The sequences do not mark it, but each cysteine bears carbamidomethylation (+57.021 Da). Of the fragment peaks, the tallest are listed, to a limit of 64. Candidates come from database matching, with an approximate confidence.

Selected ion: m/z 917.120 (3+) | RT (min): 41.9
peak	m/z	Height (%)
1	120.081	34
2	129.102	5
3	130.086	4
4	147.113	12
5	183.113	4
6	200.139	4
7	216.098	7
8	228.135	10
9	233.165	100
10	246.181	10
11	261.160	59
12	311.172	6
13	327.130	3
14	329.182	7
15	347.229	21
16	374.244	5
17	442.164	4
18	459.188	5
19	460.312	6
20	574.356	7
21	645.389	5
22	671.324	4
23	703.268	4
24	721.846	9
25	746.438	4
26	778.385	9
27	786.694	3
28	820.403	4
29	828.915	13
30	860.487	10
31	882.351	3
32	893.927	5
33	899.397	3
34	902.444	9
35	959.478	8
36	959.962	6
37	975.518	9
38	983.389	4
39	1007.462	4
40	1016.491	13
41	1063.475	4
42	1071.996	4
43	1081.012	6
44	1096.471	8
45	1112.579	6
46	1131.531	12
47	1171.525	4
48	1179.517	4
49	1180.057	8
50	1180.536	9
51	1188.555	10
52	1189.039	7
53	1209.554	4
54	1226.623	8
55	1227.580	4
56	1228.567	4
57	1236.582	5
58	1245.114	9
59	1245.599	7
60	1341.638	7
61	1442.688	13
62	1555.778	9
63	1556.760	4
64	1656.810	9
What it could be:
1. FILNTENNFTLTDNHDNTANITVK, near certain
Formula: C119H185N33O42; Theoretical neutral mass: 2748.3355 Da; Bonds covered: 22 of 23; Order taken from the database: F1-I2
Peak identities:
ion	m/z
immonium F	120.081
y1-18	129.102
y1-17	130.086
y1	147.113
int(LN-28)	200.139
int(NT)	216.098
int(LN)	228.135
a2	233.165
y2	246.181
b2	261.160
int(LNT-18)	311.172
int(LNT)	329.182
y3	347.229
b3	374.244
y4	460.312
y5	574.356
y6	645.389
y12^2	671.324
y13^2	721.846
y7	746.438
y14^2	778.385
y15-17^2	820.403
y15^2	828.915
y8	860.487
y16-17^2	893.927
y16^2	902.444
y17^2	959.478
y9	975.518
y18^2	1016.491
y19-18^2	1071.996
y19^2	1081.012
y10	1112.579
y20^2	1131.531
y21-17^2	1180.057
y21^2	1188.555
y11	1226.623
y22-17^2	1236.582
y22^2	1245.114
y12	1341.638
y13	1442.688
y14	1555.778
y15	1656.810

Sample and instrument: Recorded for this sample: run type: standard. Which fragmentation method? HCD. Material: synthetic peptides.